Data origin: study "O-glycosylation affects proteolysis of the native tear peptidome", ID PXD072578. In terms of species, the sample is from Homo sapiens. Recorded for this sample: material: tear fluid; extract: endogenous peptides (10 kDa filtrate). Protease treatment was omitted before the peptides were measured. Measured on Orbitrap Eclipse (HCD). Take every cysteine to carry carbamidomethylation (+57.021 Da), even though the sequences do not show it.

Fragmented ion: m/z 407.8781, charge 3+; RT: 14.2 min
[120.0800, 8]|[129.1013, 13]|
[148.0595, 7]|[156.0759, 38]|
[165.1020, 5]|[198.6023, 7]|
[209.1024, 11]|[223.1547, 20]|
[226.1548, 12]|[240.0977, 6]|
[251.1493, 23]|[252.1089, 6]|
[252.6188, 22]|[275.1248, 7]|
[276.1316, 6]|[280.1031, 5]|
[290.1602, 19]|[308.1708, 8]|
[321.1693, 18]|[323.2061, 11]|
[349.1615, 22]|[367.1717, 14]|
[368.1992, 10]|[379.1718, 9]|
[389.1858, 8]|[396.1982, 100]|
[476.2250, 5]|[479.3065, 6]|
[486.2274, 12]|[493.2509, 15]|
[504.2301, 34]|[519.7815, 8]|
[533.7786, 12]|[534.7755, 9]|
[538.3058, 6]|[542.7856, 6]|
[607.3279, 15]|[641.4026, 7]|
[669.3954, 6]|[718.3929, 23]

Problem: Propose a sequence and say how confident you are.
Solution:
1) (pyro)-QQRPPKPGGHH (prob. 0.99)

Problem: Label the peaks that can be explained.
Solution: y1 (156.08) | b3^2 (198.60) | internal PK (226.15) | b2 (240.10) | internal GGH (252.11) | y5^2 (252.62) | y2-H2O (275.12) | internal PPK (323.21) | internal PGGH (349.16) | a3 (368.20) | b3-NH3 (379.17) | b3 (396.20) | b4-NH3 (476.23) | internal RPPK (479.31) | b4 (493.25) | y5 (504.23) | b10^2 (533.78) | b6 (718.39)

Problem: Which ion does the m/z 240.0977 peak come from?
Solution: m/z 240.0977 is assigned as b2, that is, the first 2 residues (QQ), charge 1+.